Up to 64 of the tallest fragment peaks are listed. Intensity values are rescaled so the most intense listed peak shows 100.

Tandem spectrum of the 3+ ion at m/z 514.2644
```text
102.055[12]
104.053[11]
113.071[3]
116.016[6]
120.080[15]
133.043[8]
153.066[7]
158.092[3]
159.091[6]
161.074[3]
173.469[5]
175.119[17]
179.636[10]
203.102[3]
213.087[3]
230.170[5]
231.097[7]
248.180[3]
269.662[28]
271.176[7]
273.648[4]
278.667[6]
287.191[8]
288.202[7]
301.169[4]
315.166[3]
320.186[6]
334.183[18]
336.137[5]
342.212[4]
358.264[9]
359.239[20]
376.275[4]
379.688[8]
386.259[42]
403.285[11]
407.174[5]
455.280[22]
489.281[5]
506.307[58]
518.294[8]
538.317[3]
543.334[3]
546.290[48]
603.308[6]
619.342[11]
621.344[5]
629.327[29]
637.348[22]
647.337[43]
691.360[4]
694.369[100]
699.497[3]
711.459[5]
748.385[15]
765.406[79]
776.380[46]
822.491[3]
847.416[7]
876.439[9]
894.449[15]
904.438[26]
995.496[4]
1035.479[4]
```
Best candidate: [TMT6plex]-GVC[Carbamidomethyl]TEAGMFALR - firm
Mods: a TMT 6/10/11-plex tag on the N-terminus and carbamidomethylation on C3
Elemental formula: C63[13C]4H110N17[15N]O19S2
Mass error: -1.7 ppm
Share of listed intensity explained: 79%
Source protein: 26S proteasome regulatory subunit 8 homolog (CTHT_0007690, G0RYS1)
Residues: 344-355
Taxon: Chaetomium thermophilum
Peak labels:
102.055 imm E
104.053 imm M
120.080 imm F
133.043 imm C(cam)
158.092 y1-17
175.119 y1
203.102 int TE-28
213.087 int TE-18
230.170 tag ion
231.097 int TE
271.176 y2-17
287.191 b1
288.202 y2
336.137 int GMF
342.212 y3-17
358.264 a2
359.239 y3
386.259 b2
407.174 int AGMF
489.281 y4-17
506.307 y4
518.294 a3
546.290 b3
619.342 a4
629.327 b4-18
637.348 y5
647.337 b4
694.369 y6
748.385 y7-17
765.406 y7
776.380 b5
847.416 b6
876.439 y8-18
894.449 y8
904.438 b7
995.496 y9
1035.479 b8

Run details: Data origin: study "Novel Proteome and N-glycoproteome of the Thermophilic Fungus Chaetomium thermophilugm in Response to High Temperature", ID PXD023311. The sample was sourced from Thermochaetoides thermophila. Sample conditions: strain: CGMCC 3.17990; material: mycelium; medium: CCM medium; time: 3 days growth; temperature: 30, 50 and 55 °C mixed in one TMT set; fraction: 13. Protein cleavage by trypsin. Acquisition details: instrument Q Exactive Plus, fragmentation HCD.